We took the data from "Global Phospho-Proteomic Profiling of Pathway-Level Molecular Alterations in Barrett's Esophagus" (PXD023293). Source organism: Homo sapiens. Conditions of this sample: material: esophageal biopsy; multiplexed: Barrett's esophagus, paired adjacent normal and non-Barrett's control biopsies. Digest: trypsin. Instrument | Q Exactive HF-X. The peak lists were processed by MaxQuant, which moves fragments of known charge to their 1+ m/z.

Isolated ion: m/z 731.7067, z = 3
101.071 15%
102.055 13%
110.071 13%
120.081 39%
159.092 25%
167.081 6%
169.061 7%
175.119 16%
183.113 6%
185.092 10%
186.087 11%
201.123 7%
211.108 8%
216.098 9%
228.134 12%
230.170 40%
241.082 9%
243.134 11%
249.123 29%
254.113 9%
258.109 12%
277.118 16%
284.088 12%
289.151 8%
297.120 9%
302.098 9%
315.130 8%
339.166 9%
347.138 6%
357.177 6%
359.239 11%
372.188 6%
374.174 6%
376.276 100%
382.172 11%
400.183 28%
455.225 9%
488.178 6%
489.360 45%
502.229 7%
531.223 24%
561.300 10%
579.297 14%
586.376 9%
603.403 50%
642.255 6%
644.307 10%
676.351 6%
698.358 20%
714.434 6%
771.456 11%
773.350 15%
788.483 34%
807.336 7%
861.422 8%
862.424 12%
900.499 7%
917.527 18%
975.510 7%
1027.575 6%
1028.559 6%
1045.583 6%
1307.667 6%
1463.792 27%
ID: FEPSSQMIEVQEGQNLK[TMT6plex]
Probability: 0.99
Chemical formula: C92[13C]4H154N23[15N]O32S
Mass error: -0.2 ppm
Explained intensity: 68%
Neutral mass: 2192.098 Da
Order not fixed by the main ion series: F1-E2, S4-M7, I8-V10, G13-Q14
Ion assignments: 101.07 (Q immonium); 102.06 (E immonium); 120.08 (F immonium); 167.08 (int. PS-H2O); 185.09 (int. PS); 186.09 (int. GQ); 216.10 (int. SQ); 228.13 (int. VQ); 230.17 (cleaved tag); 243.13 (int. IE); 249.12 (a(2)); 258.11 (int. QE); 277.12 (b(2)); 297.12 (int. QEG-H2O); 315.13 (int. QEG); 339.17 (int. EVQ-H2O); 347.14 (int. SQM); 357.18 (int. EVQ); 374.17 (b(3)); 376.28 (y(1)); 400.18 (int. PSSQ); 489.36 (y(2)); 502.23 (int. QMIE); 531.22 (int. PSSQM); 586.38 (y(3)-NH3); 603.40 (y(3)); 644.31 (int. PSSQMI); 714.43 (y(4)-NH3); 771.46 (y(5)-NH3); 788.48 (y(5)); 807.34 (b(7)); 900.50 (y(6)-NH3); 917.53 (y(6)); 1027.58 (y(7)-H2O); 1028.56 (y(7)-NH3); 1045.58 (y(7))